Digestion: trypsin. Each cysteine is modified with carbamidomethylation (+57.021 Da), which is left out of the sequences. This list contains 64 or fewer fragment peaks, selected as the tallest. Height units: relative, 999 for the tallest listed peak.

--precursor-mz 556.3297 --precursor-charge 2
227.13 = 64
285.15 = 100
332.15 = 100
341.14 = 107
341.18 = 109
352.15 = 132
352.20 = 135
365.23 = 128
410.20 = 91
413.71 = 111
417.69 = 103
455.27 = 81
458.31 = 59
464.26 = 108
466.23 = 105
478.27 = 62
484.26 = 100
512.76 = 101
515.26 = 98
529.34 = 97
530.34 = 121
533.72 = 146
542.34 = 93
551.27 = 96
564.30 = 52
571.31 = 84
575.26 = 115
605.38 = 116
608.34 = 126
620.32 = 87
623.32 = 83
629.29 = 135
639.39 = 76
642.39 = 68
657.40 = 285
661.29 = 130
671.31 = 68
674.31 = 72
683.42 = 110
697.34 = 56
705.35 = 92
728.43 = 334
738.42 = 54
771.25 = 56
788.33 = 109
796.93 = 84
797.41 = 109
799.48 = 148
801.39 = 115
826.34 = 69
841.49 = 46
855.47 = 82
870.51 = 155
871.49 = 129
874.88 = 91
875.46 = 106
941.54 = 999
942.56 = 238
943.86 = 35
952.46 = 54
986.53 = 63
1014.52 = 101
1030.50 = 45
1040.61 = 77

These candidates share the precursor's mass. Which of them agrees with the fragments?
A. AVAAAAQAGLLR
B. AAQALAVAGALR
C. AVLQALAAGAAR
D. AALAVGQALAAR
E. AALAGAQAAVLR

Answer: A (AVAAAAQAGLLR). Count the b and y ions that match: 8 for A, 2 for B, 2 for C, 1 for D and 5 for E.

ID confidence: high, 99%
Fragment matches:
285.15 → internal-AAAA
458.31 → y4
529.34 → y5
657.40 → y6
728.43 → y7
799.48 → y8
870.51 → y9
941.54 → y10
1040.61 → y11